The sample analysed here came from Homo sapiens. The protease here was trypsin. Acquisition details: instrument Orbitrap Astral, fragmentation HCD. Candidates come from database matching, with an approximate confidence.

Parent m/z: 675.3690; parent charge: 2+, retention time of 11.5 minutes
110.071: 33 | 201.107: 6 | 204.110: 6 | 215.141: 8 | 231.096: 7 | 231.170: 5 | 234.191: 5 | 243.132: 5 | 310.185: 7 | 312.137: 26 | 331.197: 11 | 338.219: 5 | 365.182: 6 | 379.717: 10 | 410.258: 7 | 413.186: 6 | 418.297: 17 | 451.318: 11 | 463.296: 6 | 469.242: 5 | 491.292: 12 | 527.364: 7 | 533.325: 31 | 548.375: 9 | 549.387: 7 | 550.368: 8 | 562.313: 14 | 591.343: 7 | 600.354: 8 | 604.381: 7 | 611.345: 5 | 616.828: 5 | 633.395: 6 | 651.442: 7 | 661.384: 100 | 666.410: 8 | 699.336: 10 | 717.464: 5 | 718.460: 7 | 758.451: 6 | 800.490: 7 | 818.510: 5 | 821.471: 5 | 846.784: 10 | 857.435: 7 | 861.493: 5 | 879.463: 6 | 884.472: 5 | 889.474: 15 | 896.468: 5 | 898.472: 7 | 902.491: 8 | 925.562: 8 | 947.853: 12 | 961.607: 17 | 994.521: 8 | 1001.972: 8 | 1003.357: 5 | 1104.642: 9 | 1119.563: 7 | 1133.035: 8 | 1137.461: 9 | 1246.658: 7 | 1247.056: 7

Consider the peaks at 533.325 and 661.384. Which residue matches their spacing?
Peak-to-peak difference 128.059; matches glutamine (Q), residue mass 128.059.

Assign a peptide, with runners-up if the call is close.
[+304.2071]-LDQPMTEIV (0.99)

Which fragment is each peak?
231.170 (y2), 418.297 (b1), 533.325 (b2), 661.384 (b3), 889.474 (b5), 1119.563 (b7)

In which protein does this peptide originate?
Ubiquitin-like modifier-activating enzyme 1 (UBA1, P22314), residues 1011 to 1019.